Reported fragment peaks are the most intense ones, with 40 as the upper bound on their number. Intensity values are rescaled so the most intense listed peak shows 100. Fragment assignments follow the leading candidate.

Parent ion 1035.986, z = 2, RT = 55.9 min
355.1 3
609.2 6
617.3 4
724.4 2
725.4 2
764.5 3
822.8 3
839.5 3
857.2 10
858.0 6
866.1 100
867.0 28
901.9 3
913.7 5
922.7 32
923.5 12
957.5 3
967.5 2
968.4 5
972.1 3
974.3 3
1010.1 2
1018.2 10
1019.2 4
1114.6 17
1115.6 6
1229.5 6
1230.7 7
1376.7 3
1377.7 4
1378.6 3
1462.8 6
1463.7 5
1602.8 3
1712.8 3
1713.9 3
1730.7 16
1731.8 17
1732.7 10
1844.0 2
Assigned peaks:
y6	609.2
y7 +D	724.4
y8 +D	839.5
y9 +K	967.5
y10 +F	1114.6
y11 +D	1229.5
y12 +F	1376.7
y15 +PEQ	1730.7
y15^2+	866.1
y16 +I	1844.0
y16^2+	922.7
b8	957.5
b12	1462.8
y15-H2O	1712.8
y15-H2O^2+ or y15-NH3^2+	857.2
y10 iso1	1115.6
b12 iso1	1463.7
y15-H2O iso1	1713.9
y15 iso1	1731.8
Putative peptide: VQIPEQFDFKDDSNSSSK [almost certain]
PTMs: none; Matched intensity: 66%; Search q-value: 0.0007; Measured neutral mass: 2069.957 Da

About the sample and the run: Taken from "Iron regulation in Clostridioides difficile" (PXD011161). The biological source of the sample is Clostridioides difficile 050-P50-2011. Conditions of this sample: material: cells (cytoplasmic proteome); genotype: wild type; treatment: high iron; dose: 15 µM iron; time: exponential growth phase; medium: Clostridium difficile minimal medium (CDMM). Proteins were proteolysed with trypsin. The instrument was LTQ Orbitrap Elite, and the fragmentation method was CID. Expect fragment mass errors of up to 0.5 m/z.